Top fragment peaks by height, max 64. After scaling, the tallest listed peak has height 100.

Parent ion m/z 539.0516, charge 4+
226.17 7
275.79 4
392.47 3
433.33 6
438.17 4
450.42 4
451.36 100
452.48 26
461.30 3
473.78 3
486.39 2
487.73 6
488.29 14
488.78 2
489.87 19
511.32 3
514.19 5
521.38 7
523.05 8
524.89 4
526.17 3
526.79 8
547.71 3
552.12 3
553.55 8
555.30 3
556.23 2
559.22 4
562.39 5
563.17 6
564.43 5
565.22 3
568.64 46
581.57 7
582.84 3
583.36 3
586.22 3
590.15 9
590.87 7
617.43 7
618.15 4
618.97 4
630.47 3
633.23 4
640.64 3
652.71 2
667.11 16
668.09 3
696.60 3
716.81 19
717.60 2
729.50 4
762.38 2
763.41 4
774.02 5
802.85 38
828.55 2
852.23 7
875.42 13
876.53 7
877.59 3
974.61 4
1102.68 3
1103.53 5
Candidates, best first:
* LGFSEVELVQMVVDGVK[TMTpro] (90%)
PTMs: a TMTpro tag on K17
Chemical formula: C91[13C]7H162N20[15N]2O29S
Calculated monoisotopic mass: 2152.1774 Da
Mass error: -0.1 ppm
Explained intensity: 47%
Backbone bonds with an ion: 9 of 16
Protein match: Creatine kinase B-type (Ckb, Q04447)
Residues: 342-358
Observed mass: 2152.177 Da
Residues the ladder does not order: L1-V6, M11-V12, D14-G15
Annotation: y1 (451.36); y1+i (452.48); y8(2+) (590.15); b6 (633.23); b12(2+) (667.11); y10(2+) (696.60); b13(2+) (716.81); b7 (762.38); b15(2+) (802.85); b8 (875.42); b8+i (876.53); b9 (974.61); b10 (1102.68)

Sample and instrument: The sample analysed here came from Mus musculus. Half retinas extracted in methanol:acetonitrile:water, protein pellets resolubilized, reduced, alkylated, trypsin digested, C18 cleaned, TMTpro 16-plex labelled with pooled carrier; nanoLC 180 min on Orbitrap Eclipse with FAIMS, SPS MS3 real-time search, positive mode. Conditions of this sample: material: retina; mixed conditions: nine mouse strains at 4, 12 and 18 months, both sexes, plus pooled carrier channel. Protease for the digest: trypsin. The instrument was Orbitrap Eclipse, and the fragmentation method was CID. Fragment m/z values are accurate only to about 0.5.